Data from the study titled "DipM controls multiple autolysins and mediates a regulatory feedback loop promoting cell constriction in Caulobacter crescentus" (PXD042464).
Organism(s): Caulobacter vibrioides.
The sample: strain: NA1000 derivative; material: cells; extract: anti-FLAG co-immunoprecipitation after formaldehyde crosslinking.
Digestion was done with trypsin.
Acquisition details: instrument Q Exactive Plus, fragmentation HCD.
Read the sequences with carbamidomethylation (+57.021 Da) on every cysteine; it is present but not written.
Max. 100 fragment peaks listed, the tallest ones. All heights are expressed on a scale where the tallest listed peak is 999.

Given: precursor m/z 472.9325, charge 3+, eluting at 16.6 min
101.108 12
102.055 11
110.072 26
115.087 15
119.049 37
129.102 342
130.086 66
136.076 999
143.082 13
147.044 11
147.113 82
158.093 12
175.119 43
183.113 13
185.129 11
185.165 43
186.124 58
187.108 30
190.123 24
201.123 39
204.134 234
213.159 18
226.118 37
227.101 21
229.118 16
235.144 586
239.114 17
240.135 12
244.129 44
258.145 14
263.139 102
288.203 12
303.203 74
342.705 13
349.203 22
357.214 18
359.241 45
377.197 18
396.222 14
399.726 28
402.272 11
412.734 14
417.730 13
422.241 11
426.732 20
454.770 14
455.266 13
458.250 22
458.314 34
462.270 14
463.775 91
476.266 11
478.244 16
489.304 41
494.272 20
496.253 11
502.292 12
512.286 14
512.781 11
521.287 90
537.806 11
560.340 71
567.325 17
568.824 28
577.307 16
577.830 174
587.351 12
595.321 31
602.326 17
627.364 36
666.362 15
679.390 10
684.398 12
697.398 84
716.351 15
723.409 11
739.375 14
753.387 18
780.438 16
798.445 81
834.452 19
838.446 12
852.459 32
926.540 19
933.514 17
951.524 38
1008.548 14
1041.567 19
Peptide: YVLDKTHASVVGK - 99%
Precursor error: -1.1 ppm; Explained intensity: 81%; Bonds covered: 12 of 12; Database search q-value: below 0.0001; Taxon: Caulobacter vibrioides; Order not fixed by the main ion series: none
Peak labels: y1 = 147.113, y2 = 204.134, y3 = 303.203, y4 = 402.272, y5 = 489.304, y6 = 560.340, y7 = 697.398, y7(2+) = 349.203, y8 = 798.445, y8(2+) = 399.726, y9 = 926.540, y9(2+) = 463.775, y10 = 1041.567, y10(2+) = 521.287, y11(2+) = 577.830, y12(2+) = 627.364, b2 = 263.139, y1-H2O = 129.102, y1-NH3 = 130.086, y2-H2O = 186.124, y2-NH3 = 187.108, y7-H2O = 679.390, y8-H2O = 780.438, y9-H2O(2+) = 454.770, y9-NH3(2+) = 455.266, y10-H2O(2+) = 512.286, y11-H2O(2+) = 568.824, a2 = 235.144, int. VL-CO = 185.165, int. LD-CO = 201.123, int. VL = 213.159, int. LD = 229.118, int. TH = 239.114, int. ASV-H2O = 240.135, int. DK = 244.129, int. ASV = 258.145, int. LDK = 357.214, imm(K) = 101.108, imm(H) = 110.072, imm(Y) = 136.076